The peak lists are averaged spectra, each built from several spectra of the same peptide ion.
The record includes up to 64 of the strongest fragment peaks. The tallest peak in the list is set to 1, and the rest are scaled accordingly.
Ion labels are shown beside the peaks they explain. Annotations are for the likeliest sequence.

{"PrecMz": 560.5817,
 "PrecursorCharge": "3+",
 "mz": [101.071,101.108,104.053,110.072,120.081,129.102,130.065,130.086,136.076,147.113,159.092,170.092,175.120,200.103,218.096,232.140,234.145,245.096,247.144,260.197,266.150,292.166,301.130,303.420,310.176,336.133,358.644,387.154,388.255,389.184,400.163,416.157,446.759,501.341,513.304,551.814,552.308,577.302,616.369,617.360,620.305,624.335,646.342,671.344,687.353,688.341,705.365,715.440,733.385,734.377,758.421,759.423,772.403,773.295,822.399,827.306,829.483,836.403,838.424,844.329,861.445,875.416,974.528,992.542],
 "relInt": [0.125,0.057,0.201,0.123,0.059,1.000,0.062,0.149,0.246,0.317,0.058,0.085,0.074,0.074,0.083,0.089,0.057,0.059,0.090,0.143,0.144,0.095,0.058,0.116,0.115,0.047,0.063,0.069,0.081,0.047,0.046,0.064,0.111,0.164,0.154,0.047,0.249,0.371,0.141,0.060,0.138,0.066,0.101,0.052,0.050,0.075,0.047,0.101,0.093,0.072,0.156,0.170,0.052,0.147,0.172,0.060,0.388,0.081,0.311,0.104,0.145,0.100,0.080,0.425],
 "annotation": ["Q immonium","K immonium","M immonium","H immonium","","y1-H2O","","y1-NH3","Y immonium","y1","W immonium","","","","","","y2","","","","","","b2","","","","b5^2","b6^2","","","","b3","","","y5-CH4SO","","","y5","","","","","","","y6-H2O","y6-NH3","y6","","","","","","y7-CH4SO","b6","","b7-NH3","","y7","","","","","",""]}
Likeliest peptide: HYDWNGAMQPM(ox)VSK, 0.99
Modified residues: oxidation on M11
Elemental formula: C73H106N20O22S2
Calculated mass: 1678.7232 Da
Bond coverage: 9 of 13
From protein: Penicillin-binding protein activator LpoB (lpoB, P0AB38)
Position in protein: 77-90
Protein's organism: Escherichia coli

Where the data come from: Source species: Escherichia coli. MS/MS fragmentation: HCD.